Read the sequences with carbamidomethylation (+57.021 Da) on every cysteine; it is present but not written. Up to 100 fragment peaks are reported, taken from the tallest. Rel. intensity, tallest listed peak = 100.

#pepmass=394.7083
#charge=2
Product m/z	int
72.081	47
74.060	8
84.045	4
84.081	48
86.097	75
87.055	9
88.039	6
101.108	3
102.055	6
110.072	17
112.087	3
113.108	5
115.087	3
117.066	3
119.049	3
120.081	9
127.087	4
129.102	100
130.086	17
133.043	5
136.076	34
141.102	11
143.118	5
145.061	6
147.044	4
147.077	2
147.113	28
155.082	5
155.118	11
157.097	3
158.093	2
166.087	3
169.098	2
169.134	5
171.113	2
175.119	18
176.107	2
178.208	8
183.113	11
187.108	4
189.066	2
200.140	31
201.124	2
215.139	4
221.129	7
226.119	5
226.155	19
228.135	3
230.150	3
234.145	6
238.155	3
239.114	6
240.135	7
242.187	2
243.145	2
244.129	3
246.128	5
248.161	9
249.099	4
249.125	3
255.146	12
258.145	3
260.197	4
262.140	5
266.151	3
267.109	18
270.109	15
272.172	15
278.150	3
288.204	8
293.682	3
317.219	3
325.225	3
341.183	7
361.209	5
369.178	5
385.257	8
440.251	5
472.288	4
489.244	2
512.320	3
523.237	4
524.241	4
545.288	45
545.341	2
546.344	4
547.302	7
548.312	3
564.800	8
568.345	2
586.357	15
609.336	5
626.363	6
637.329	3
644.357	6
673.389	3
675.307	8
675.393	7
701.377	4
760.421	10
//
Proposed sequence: KPN(+0.98)VSN(+0.98)K (prob. 85%); else another sequence or form (prob. 15%)
Molecular formula: C33H57N9O13; Theoretical neutral mass: 787.4076 Da; Precursor mass error: -7.0 ppm; Backbone bonds with an ion: 5 of 6; Measured neutral mass: 787.402 Da; Order taken from the database: K1-P2
Fragment ions: 72.081 imm V, 84.081 imm K-NH3, 101.108 a1, 129.102 y1-H2O, 130.086 y1-NH3, 147.113 y1, 226.155 b2, 244.129 y2-H2O, 262.140 y2, 341.183 b3, 440.251 b4

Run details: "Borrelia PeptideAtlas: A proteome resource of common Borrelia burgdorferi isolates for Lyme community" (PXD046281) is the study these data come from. This one is from Borreliella burgdorferi. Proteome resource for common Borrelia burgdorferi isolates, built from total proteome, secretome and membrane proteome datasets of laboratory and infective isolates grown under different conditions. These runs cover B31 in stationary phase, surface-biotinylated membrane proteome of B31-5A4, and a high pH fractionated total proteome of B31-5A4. The sample: run type: fraction series; strain: B31-5A4; extract: total proteome, high pH reversed-phase fractionation; fraction: fraction 3.